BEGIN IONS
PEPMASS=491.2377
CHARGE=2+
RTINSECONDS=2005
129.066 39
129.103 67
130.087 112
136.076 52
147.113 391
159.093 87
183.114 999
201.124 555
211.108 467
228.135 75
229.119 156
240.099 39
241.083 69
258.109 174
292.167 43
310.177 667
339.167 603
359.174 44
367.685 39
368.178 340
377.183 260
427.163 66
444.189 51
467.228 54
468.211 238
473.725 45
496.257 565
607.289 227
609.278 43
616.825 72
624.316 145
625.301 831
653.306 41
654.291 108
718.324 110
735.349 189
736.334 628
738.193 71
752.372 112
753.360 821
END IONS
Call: EVQQ[+0.9840]WYK
Confidence in the match: 0.90
Could also be: EVQ[+0.9840]QWYK, 0.05
Cleavages seen: 5 of 6
Protein match: Neuronal calcium sensor 1 (NCS1, P62166)
Protein positions: 26-32
Protein's organism: Homo sapiens
Annotated peaks (top candidate): y4 = 625.301, y5 = 753.360, y2 = 310.177, y5-NH3 = 736.334, b3-H2O = 339.167, y3 = 496.257, a2 = 201.124, b2-H2O = 211.108, y1 = 147.113, y5++ = 377.183, b4-H2O = 468.211, y4-H2O = 607.289, int QQ[+0.9840] = 258.109, b2 = 229.119, y1-NH3 = 130.087, b5-H2O = 654.291, Imm-W = 159.093, int VQ = 228.135, y1-H2O = 129.103, Imm-Y = 136.076, int QQ[+0.9840]W = 444.189, y2-H2O = 292.167

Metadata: Source species: Homo sapiens. Proteolytic enzyme: trypsin. The data were collected using HCD fragmentation.